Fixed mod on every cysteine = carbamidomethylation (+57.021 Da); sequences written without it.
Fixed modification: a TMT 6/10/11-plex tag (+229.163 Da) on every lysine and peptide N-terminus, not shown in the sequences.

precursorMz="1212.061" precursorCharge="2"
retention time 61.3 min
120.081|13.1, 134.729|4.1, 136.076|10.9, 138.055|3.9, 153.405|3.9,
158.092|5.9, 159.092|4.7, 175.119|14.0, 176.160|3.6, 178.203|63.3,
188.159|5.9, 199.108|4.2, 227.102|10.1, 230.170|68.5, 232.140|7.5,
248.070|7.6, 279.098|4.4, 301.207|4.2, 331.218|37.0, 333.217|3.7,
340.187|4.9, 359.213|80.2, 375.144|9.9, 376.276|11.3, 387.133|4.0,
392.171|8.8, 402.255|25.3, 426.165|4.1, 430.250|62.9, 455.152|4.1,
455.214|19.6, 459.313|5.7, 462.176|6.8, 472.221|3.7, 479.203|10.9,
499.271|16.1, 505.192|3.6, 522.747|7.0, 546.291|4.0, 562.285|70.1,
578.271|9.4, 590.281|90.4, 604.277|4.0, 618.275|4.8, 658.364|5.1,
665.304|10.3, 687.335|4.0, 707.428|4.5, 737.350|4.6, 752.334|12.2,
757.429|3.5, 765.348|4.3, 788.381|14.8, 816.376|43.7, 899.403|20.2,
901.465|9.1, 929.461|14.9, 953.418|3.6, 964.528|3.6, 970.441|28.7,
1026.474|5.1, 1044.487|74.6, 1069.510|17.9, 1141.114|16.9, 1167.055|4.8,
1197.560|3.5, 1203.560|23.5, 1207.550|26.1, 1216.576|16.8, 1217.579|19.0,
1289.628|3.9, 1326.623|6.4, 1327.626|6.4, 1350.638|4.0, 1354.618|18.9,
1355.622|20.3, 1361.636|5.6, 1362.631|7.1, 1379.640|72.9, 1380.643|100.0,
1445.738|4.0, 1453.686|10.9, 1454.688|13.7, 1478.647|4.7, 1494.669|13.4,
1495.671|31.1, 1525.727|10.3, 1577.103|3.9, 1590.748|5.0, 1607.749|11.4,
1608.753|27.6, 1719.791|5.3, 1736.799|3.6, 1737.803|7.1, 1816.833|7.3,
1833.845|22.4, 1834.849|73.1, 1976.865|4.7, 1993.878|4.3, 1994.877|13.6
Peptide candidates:
* EACPELDYFVAFSSVSCGR: 99%
Mods: only the fixed ones | Explained intensity: 77% | Bond coverage: 18 of 18 | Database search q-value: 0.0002 | From protein: Fatty acid synthase (Fasn, P19096) | Species: Mus musculus | Precursor neutral mass: 2422.107 Da
What each peak is: 175.12 -> y1 | 232.14 -> y2 | 392.17 -> y3 | 479.20 -> y4 | 578.27 -> y5 | 665.30 -> y6 | 752.33 -> y7 | 899.40 -> y8 | 970.44 -> y9 | 1069.51 -> y10 | 1216.58 -> y11 | 1379.64 -> y12 | 1494.67 -> y13 | 1607.75 -> y14 | 1736.80 -> y15 | 1833.85 -> y16 | 1993.88 -> y17 | 359.21 -> b1 | 430.25 -> b2 | 590.28 -> b3 | 687.34 -> b4 | 816.38 -> b5 | 929.46 -> b6 | 1044.49 -> b7 | 1207.55 -> b8 | 1354.62 -> b9 | 1453.69 -> b10 | 158.09 -> y1-NH3 | 375.14 -> y3-NH3 | 462.18 -> y4-NH3 | 953.42 -> y9-NH3 | 1361.64 -> y12-H2O | 1816.83 -> y16-NH3 | 1976.87 -> y17-NH3 | 1026.47 -> b7-H2O | 331.22 -> a1 | 402.26 -> a2 | 562.29 -> a3 | 788.38 -> a5 | 901.47 -> a6 | 1326.62 -> a9 | 1203.56 -> parent-NH3++ | 199.11 -> int PE-CO | 227.10 -> int PE | 248.07 -> int SC | 279.10 -> int DY | 340.19 -> int PEL | 387.13 -> int CPE | 426.17 -> int DYF | 455.21 -> int PELD | 618.28 -> int PELDY | 765.35 -> int PELDYF | 120.08 -> immonium F | 136.08 -> immonium Y | 230.17 -> whole tag | 1217.58 -> y11 13C | 1327.63 -> a9 13C | 1355.62 -> b9 13C | 1362.63 -> y12-H2O 13C | 1380.64 -> y12 13C | 1454.69 -> b10 13C | 1737.80 -> y15 13C

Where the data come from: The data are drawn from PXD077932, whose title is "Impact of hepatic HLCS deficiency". Organism of origin: Mus musculus. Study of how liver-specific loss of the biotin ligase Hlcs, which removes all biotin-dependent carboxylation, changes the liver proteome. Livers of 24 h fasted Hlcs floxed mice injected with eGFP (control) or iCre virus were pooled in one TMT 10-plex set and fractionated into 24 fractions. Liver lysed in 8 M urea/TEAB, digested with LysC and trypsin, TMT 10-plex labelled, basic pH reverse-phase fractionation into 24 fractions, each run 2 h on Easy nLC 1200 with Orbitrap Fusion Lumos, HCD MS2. The peptides result from digestion with trypsin. Fragmentation was carried out by HCD, with Orbitrap Fusion Lumos as the instrument.